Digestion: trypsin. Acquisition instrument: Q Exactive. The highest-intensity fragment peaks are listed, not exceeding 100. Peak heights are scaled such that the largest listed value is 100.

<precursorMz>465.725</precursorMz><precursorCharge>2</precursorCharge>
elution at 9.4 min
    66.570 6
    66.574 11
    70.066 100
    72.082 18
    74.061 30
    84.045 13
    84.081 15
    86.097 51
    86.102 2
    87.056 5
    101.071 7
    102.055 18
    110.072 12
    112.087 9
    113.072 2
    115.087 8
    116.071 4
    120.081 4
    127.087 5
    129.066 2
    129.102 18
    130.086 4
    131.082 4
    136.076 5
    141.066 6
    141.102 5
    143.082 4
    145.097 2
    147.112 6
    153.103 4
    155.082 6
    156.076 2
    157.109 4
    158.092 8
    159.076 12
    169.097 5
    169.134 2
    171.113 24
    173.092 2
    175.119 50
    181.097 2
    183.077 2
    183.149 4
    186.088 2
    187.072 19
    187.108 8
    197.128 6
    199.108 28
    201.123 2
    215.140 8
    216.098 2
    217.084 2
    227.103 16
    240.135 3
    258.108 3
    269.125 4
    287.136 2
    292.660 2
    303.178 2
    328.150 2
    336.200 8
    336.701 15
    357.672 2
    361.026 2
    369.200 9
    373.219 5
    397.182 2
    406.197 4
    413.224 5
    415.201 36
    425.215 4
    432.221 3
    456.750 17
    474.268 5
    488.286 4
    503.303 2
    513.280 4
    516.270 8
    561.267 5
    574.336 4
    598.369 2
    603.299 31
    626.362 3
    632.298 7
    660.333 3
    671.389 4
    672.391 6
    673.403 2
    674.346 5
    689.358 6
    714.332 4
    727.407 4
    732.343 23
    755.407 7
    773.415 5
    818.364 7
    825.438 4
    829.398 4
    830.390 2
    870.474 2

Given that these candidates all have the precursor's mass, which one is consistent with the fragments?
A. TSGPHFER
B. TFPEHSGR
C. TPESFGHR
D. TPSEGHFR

Result: C, TPESFGHR.

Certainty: 99%
Identified fragments:
| m/z | ion |
|---|---|
| 70.066 | imm P |
| 74.061 | a1 |
| 84.045 | imm E-H2O |
| 102.055 | imm E |
| 110.072 | imm H |
| 112.087 | imm R-NH3 |
| 120.081 | imm F |
| 157.109 | y1-H2O |
| 158.092 | y1-NH3 |
| 171.113 | a2 |
| 175.119 | y1 |
| 181.097 | b2-H2O |
| 199.108 | b2 |
| 217.084 | int(ES) |
| 227.103 | int(PE) |
| 328.150 | b3 |
| 357.672 | y6-H2O^2 |
| 369.200 | y3 |
| 406.197 | y7-H2O^2 |
| 415.201 | y7^2 |
| 516.270 | y4 |
| 603.299 | y5 |
| 714.332 | y6-H2O |
| 732.343 | y6 |
| 829.398 | y7 |